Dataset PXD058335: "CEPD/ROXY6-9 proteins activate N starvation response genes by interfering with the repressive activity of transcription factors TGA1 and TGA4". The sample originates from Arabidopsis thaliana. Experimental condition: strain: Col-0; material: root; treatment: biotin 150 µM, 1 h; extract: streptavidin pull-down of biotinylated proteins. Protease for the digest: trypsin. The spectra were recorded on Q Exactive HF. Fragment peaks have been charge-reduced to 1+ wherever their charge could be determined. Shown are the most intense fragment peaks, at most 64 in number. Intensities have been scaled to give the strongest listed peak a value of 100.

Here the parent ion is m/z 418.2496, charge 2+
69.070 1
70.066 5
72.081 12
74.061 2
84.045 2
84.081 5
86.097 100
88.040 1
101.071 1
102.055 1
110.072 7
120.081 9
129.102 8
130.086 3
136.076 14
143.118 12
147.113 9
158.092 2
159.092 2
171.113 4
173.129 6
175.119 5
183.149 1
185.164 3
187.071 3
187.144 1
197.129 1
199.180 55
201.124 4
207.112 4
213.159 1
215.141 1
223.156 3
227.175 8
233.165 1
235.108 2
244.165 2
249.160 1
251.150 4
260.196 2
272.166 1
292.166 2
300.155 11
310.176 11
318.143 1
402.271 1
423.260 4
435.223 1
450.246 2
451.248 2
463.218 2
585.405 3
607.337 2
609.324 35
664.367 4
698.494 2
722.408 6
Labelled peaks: y1 +K = 147.113 | y2 +Y = 310.176 | y3 +L = 423.260 | y5 +GE = 609.324 | y6 +I = 722.408 | b2 +LI = 227.175 | y1-H2O = 129.102 | y1-NH3 = 130.086 | y2-H2O = 292.166 | a2 = 199.180 | int. IG-CO = 143.118 | int. IG = 171.113 | int. GE = 187.071 | int. IGE = 300.155 | int. GELY = 463.218 | Imm-E-H2O = 84.045 | Imm-K-NH3 = 84.081 | Imm-L/I = 86.097 | Imm-E = 102.055 | Imm-Y = 136.076
Possible sequences:
1. LIGELYK	confident, 98%
Theoretical neutral mass: 834.4851 Da
Intensity explained: 74%
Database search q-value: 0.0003
Neutral mass: 834.485 Da
Order not shown by the fragments: G3-E4